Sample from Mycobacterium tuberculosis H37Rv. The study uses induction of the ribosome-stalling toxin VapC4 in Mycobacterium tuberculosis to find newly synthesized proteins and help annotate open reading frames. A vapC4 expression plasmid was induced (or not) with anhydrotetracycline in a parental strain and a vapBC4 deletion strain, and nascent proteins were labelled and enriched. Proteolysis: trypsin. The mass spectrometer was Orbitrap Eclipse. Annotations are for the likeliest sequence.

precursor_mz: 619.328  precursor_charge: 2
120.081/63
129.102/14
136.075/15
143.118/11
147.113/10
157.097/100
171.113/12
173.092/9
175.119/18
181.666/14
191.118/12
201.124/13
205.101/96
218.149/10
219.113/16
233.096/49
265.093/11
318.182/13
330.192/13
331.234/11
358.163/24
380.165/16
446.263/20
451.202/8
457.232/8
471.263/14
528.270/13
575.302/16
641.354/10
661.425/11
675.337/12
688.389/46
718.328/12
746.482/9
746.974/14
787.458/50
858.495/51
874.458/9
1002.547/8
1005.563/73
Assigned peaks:
147.113	y1
218.149	y2
331.234	y3
446.263	y4
575.302	y5
688.389	y6
787.458	y7
858.495	y8
1005.563	y9
233.096	b2
380.165	b3
451.202	b4
129.102	y1-H2O
201.124	y2-NH3
205.101	a2
143.118	internal AV-CO
171.113	internal AV
191.118	internal FA-CO
219.113	internal FA
318.182	internal FAV
358.163	internal LED
457.232	internal VLED
120.081	immonium F
Candidates: {"TMFAVLEDIAK": "99%"}
Modifications: none
Molecular formula: C56H92N12O17S
Share of listed intensity explained: 69%
Backbone bonds with an ion: 9 of 10
Protein: Probable cytosol aminopeptidase (pepA, P9WHT3)
Location: 503-513
Organism: Mycobacterium tuberculosis
Observed mass: 1236.641 Da